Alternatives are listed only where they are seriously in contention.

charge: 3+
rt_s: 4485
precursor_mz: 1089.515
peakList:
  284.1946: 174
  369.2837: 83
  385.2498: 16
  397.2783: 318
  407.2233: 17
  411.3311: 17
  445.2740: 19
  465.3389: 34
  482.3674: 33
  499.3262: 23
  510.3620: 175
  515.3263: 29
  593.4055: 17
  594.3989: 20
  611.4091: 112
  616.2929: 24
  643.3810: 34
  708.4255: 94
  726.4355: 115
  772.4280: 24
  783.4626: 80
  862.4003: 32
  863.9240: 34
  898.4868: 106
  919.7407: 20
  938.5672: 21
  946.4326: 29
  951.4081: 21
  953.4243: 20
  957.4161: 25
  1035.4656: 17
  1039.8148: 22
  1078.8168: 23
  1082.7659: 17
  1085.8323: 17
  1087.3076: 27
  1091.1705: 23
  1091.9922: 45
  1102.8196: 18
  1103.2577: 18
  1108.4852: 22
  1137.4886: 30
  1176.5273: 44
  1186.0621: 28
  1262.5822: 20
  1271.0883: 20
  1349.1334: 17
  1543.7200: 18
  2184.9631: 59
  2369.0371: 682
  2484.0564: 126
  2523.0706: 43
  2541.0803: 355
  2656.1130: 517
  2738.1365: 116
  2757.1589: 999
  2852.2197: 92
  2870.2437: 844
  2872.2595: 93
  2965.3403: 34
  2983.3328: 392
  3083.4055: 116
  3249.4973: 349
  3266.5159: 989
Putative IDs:
#1 ALVIITDGDPSDNDDHNVLNTC(+57.02)DEQNILR: 99%
Modifications: carbamidomethylation on C22
From protein: Integrin alpha-L-like (LOC109081260, A0A9Q9VXR8)
Protein positions: 263-291
Fragment matches: {"284.1946": "b3", "369.2837": "a4", "397.2783": "b4", "482.3674": "a5", "510.3620": "b5", "515.3263": "y4", "593.4055": "b6-H2O", "611.4091": "b6", "643.3810": "y5", "708.4255": "b7-H2O", "726.4355": "b7", "772.4280": "y6", "783.4626": "b8", "898.4868": "b9", "946.4326": "b18++", "1035.4656": "y17++", "1262.5822": "y10", "2184.9631": "y18", "2369.0371": "y20", "2484.0564": "y21", "2523.0706": "y22-H2O", "2541.0803": "y22", "2656.1130": "y23", "2757.1589": "y24", "2852.2197": "y25-H2O", "2870.2437": "y25", "2965.3403": "y26-H2O", "2983.3328": "y26", "3266.5159": "precursor"}

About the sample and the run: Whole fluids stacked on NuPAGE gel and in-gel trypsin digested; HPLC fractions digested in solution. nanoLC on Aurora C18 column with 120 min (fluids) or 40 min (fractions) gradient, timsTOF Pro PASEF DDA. The digest was prepared with trypsin. What were the spectra measured on? timsTOF Pro.